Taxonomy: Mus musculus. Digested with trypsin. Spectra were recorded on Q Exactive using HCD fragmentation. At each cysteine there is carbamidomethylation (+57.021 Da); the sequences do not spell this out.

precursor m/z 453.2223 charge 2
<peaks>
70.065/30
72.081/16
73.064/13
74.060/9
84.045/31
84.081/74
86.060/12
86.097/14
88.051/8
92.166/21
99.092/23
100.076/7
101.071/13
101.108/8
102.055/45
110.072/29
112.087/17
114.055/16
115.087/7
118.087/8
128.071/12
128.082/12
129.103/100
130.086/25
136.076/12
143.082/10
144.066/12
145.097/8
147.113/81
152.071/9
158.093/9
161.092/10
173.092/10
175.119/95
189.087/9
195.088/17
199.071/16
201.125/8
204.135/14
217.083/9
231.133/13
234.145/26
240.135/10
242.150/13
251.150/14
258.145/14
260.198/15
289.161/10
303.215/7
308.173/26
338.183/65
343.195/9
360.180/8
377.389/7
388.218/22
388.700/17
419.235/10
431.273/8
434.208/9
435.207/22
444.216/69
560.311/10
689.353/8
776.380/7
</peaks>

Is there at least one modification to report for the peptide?
No, nothing to report.

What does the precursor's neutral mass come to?
The neutral mass is 904.430 Da, from (m/z − 1.00728) × 2.

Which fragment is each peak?
84.045 Imm-E-H2O | 84.081 Imm-K-NH3 | 101.071 Imm-Q | 101.108 Imm-K | 102.055 a1 | 112.087 Imm-R-NH3 | 158.093 y1-NH3 | 175.119 y1 | 189.087 a2 | 199.071 b2-H2O | 217.083 b2 | 303.215 y2 | 388.700 y6++ | 431.273 y3 | 444.216 precursor-H2O++ | 560.311 y4 | 689.353 y5 | 776.380 y6

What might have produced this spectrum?
ESEEQKR
Estimated probability: 0.99

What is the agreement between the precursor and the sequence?
The calculated m/z equals 453.2198; accordingly, the error equals +5.5 ppm.